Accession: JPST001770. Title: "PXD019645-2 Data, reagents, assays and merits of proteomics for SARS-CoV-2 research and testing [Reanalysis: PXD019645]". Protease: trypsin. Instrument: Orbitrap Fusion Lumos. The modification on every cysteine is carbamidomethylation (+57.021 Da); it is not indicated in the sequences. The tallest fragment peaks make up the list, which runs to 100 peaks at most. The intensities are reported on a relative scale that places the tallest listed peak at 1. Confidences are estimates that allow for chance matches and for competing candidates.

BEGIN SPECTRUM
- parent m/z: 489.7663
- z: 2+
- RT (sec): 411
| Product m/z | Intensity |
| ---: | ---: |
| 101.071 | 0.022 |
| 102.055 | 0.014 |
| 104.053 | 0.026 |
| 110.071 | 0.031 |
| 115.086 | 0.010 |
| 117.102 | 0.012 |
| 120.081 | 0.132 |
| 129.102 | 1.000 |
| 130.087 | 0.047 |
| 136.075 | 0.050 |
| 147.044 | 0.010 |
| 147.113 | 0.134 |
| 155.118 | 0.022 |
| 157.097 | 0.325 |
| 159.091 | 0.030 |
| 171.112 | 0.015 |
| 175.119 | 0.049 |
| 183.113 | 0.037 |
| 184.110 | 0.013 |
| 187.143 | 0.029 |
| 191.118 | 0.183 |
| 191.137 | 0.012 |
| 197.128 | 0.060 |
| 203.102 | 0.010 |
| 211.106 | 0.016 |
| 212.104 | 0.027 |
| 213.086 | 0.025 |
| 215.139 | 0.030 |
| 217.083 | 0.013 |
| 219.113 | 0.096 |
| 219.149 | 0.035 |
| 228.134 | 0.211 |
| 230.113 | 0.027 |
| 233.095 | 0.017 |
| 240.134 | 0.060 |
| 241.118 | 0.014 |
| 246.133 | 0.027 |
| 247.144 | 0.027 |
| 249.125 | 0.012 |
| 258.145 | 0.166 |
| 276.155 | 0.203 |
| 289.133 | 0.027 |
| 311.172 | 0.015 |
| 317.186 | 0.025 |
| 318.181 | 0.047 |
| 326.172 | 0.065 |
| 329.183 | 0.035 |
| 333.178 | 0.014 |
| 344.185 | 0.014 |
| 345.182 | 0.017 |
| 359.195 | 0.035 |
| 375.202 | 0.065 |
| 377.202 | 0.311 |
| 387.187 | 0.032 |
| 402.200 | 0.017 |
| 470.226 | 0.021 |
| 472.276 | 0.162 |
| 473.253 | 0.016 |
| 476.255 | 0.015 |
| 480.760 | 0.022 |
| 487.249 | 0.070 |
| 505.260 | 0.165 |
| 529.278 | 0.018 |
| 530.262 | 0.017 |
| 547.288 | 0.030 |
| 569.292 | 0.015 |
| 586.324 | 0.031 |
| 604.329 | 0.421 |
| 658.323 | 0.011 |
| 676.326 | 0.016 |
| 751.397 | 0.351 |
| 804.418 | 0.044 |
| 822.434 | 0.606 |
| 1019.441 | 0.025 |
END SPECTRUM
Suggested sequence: GVAFVQTEK (secure, 99%)
Modifications: none | Molecular formula: C44H71N11O14 | Error: -0.2 ppm | Cleavages seen: 7 of 8 | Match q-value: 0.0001 | Neutral mass: 977.518 Da
Ions assigned:
ion	m/z
Imm-Q	101.071
Imm-E	102.055
Imm-F	120.081
a2	129.102
y1-NH3	130.087
y1	147.113
b2	157.097
internal VA	171.112
internal AF-CO	191.118
internal QT-H2O	212.104
internal AF	219.113
internal FV-CO	219.149
b3	228.134
internal QT	230.113
internal FV	247.144
y2-H2O	258.145
y2	276.155
internal VQT-H2O	311.172
internal VAF	318.181
internal VQT	329.183
y3-H2O	359.195
b4	375.202
y3	377.202
prec-H2O^2	480.760
y4-H2O	487.249
y4	505.260
y5-H2O	586.324
y5	604.329
y6	751.397
y7-H2O	804.418
y7	822.434